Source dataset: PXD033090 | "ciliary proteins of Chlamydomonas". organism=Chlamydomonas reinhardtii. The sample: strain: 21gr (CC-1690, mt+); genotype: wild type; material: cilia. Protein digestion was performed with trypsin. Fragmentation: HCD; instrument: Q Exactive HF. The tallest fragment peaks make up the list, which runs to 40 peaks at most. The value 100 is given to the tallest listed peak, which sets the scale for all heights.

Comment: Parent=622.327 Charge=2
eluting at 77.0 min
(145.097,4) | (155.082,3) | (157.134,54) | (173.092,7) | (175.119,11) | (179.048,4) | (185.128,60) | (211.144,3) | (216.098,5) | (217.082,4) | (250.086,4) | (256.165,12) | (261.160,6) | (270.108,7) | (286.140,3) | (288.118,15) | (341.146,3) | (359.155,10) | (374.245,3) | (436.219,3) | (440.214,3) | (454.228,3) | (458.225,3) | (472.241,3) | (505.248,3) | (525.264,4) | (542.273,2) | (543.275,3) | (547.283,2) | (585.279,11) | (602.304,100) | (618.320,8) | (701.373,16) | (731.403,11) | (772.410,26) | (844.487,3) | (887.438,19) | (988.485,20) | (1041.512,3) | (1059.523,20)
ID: ALATDAVPGSWR (99%)
PTMs: none
Formula: C55H86N16O17
Monoisotopic mass: 1242.6357 Da
Intensity explained: 87%
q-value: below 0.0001
Observed mass: 1242.639 Da
Residues the ladder does not order: A1-L2, G9-W11
Peak identities: y1 at 175.12; y4 at 505.25; y5 at 602.30; y6 at 701.37; y7 at 772.41; y8 at 887.44; y9 at 988.49; y10 at 1059.52; b2 at 185.13; b3 at 256.17; b5 at 472.24; b6 at 543.28; y5-NH3 at 585.28; y10-H2O at 1041.51; b5-H2O at 454.23; b6-H2O at 525.26; a2 at 157.13; int. AT-CO at 145.10; int. PG at 155.08; int. AT at 173.09; int. TD at 217.08; int. ATD-H2O at 270.11; int. DAV at 286.14; int. ATD at 288.12; int. ATDA at 359.16